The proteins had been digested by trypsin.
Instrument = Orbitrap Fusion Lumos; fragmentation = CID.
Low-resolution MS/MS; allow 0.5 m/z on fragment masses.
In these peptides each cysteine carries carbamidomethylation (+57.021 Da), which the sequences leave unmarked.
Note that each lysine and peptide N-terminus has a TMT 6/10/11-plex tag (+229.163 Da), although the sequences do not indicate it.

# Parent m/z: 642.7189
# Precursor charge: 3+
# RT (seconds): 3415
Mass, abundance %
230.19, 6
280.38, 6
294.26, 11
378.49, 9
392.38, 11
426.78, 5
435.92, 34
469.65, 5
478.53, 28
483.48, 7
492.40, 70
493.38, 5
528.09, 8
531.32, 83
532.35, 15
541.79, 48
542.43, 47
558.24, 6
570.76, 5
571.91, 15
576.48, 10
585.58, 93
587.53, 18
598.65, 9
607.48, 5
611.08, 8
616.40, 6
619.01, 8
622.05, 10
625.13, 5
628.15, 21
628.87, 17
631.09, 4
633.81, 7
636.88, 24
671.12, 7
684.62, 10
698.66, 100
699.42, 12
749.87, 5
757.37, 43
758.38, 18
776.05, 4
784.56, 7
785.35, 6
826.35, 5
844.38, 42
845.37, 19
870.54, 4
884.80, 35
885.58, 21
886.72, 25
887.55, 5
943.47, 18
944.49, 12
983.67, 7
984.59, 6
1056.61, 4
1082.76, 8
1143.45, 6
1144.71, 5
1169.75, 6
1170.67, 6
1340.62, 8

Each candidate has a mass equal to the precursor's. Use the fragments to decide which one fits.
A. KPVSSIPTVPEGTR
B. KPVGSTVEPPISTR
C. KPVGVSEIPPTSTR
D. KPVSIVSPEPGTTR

KPVSIVSPEPGTTR, labeled D.

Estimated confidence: almost certain
Peak annotations: 294.26 b1^2, 392.38 b3^2, 435.92 b4^2, 492.40 b5^2, 531.32 y5, 532.35 y5 isotope, 541.79 b6^2, 576.48 b7-H2O^2, 585.58 b7^2, 587.53 b1, 622.05 y12^2, 633.81 b8^2, 636.88 p-H2O^3, 698.66 b9^2, 757.37 y7, 758.38 y7 isotope, 844.38 y8, 845.37 y8 isotope, 870.54 b4, 943.47 y9, 944.49 y9 isotope, 983.67 b5, 1056.61 y10, 1082.76 b6, 1143.45 y11, 1169.75 b7, 1170.67 b7 isotope